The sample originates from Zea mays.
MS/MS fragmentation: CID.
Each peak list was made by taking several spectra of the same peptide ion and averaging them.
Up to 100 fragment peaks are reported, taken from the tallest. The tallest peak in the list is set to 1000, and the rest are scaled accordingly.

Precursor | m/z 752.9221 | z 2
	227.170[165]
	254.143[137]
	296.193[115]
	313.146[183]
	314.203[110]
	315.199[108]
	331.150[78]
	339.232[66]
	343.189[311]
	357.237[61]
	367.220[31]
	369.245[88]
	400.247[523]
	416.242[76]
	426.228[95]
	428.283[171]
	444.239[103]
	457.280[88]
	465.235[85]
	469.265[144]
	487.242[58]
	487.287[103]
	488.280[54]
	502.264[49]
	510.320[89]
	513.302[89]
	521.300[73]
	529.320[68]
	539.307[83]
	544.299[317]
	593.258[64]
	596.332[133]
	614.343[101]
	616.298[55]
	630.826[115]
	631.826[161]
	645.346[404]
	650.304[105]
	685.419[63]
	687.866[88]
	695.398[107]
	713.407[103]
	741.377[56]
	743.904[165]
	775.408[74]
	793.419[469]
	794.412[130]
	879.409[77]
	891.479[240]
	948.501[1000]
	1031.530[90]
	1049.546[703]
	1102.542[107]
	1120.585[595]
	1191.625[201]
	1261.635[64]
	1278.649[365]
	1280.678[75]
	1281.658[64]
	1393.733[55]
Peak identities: 400.247 (y4), 487.287 (y5), 544.299 (y6), 645.346 (y7), 891.479 (y9), 948.501 (y10), 1049.546 (y11), 1120.585 (y12), 1191.625 (y13), 1278.649 (y14), 227.170 (b2), 314.203 (b3), 614.343 (b7), 713.407 (b8), 469.265 (y5-H2O), 1031.530 (y11-H2O), 1261.635 (y14-NH3), 630.826 (y14-H2O^2), 687.866 (y15-NH3^2), 296.193 (b3-H2O), 539.307 (b6-H2O), 695.398 (b8-H2O), 685.419 (a8), 743.904 (precursor-H2O^2), 254.143 (int PGV), 343.189 (int LSAA)
Best hit: ILSAATGVFTGSPGVK, confident, 99%
Mods: none | Theoretical neutral mass: 1503.8297 Da | Intensity explained: 66% | Backbone bonds with an ion: 11 of 15 | Residues whose order the peaks leave open: P13-K16